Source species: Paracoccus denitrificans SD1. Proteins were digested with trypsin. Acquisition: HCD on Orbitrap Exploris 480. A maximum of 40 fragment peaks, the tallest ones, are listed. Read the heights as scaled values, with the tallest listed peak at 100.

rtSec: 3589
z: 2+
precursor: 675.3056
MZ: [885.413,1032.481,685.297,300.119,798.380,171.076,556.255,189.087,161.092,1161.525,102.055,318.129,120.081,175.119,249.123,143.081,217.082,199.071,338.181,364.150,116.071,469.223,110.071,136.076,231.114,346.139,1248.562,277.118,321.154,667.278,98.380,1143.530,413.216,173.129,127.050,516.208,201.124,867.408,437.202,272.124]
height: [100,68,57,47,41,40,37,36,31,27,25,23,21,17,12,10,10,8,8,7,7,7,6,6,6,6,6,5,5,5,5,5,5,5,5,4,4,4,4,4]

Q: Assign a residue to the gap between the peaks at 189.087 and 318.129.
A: The difference is 129.042, which corresponds to glutamate (E), residue mass 129.043.

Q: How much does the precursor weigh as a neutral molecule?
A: 1348.597 Da; that is (m/z − 1.00728) times 2.

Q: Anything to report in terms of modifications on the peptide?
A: Negative.

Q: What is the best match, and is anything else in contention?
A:
1. TSEFSIESMYR | very high

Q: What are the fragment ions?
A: 175.12 y1; 338.18 y2; 469.22 y3; 556.26 y4; 685.30 y5; 798.38 y6; 885.41 y7; 1032.48 y8; 1161.53 y9; 1248.56 y10; 189.09 b2; 318.13 b3; 321.15 y2-NH3; 867.41 y7-H2O; 171.08 b2-H2O; 300.12 b3-H2O; 161.09 a2; 173.13 internal-SI-CO; 199.07 internal-SE-H2O; 201.12 internal-SI; 217.08 internal-SE; 249.12 internal-EF-CO; 277.12 internal-EF; 346.14 internal-SEF-H2O; 364.15 internal-SEF; 102.06 imm. E; 120.08 imm. F; 136.08 imm. Y

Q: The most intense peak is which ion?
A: m/z 885.413 is identified as y7, representing the last 7 residues (SIESMYR), charge 1+.